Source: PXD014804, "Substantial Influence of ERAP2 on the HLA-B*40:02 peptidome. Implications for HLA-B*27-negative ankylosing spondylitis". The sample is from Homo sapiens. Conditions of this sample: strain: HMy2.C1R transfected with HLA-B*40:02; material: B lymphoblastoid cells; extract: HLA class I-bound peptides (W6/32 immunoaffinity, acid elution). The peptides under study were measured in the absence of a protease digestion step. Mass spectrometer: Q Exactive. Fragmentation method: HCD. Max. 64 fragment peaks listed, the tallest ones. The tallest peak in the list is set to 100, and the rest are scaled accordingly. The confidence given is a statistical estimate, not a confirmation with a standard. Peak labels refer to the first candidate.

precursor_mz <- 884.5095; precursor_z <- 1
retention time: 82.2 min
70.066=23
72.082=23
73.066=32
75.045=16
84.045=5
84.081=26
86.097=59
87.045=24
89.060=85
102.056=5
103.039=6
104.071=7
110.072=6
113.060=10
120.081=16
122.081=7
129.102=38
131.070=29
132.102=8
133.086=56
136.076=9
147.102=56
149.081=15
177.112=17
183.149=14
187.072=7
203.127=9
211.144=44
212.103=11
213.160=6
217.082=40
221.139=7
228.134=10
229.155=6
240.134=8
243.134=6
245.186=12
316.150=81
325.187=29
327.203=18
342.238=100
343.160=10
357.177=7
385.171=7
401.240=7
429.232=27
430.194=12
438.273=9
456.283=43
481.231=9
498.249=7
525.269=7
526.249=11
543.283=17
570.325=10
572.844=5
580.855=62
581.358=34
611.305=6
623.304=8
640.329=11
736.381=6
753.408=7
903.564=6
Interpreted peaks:
- 70.066: imm(P)
- 72.082: imm(V)
- 84.045: imm(E-H2O)
- 86.097: imm(L/I)
- 102.056: imm(E)
- 132.102: y1
- 217.082: b2
- 245.186: y2
- 316.150: b3
- 325.187: internal INP
- 327.203: internal VIN
- 342.238: y3
- 401.240: a4
- 429.232: b4
- 438.273: y4-H2O
- 456.283: y4
- 525.269: b5-H2O
- 526.249: b5-NH3
- 543.283: b5
- 623.304: b6-NH3
- 640.329: b6
- 736.381: b7-NH3
- 753.408: b7
Top hit: SEVINPLI, 98%
Formula: C40H69N9O13
Calculated monoisotopic mass: 883.5015 Da
Precursor error: +0.8 ppm
Explained intensity: 42%
Cleavages seen: 6 of 7